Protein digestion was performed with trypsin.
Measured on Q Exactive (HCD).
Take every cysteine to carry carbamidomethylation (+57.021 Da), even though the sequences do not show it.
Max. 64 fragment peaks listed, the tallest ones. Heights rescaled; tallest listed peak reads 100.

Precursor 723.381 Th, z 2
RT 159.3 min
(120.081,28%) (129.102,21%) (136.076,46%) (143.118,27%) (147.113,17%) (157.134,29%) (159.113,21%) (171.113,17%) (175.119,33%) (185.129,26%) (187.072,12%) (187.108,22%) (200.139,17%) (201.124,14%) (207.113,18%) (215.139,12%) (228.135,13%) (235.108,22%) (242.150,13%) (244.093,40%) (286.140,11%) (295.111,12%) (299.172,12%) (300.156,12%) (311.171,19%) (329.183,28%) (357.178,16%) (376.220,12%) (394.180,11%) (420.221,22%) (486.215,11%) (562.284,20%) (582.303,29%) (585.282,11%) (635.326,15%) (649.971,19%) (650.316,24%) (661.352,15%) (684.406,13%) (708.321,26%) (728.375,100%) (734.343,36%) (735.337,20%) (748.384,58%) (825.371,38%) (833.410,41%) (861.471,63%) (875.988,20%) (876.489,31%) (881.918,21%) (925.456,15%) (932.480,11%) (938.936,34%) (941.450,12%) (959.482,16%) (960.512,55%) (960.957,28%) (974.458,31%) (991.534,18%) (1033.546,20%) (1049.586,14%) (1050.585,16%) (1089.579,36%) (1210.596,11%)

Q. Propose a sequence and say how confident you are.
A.
1. ADGLEVLSVADASAK (confidence 0.99)

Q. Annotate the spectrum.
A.
129.102,y1-H2O
147.113,y1
187.072,b2
200.139,y2-H2O
201.124,y2-NH3
244.093,b3
286.140,internal DGL
300.156,internal GLE
329.183,a4
357.178,b4
376.220,y4
486.215,b5
562.284,y6
661.352,y7
748.384,y8
861.471,y9
1089.579,y11
1210.596,b13-H2O

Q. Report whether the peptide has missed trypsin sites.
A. No missed cleavages.

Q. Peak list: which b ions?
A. b2, b3, b4 and b5.

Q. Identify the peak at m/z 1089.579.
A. For m/z 1089.579, the assignment is y11: the last 11 residues (EVLSVADASAK), charge 1+.

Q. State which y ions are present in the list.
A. y1, y4, y6, y7, y8, y9 and y11.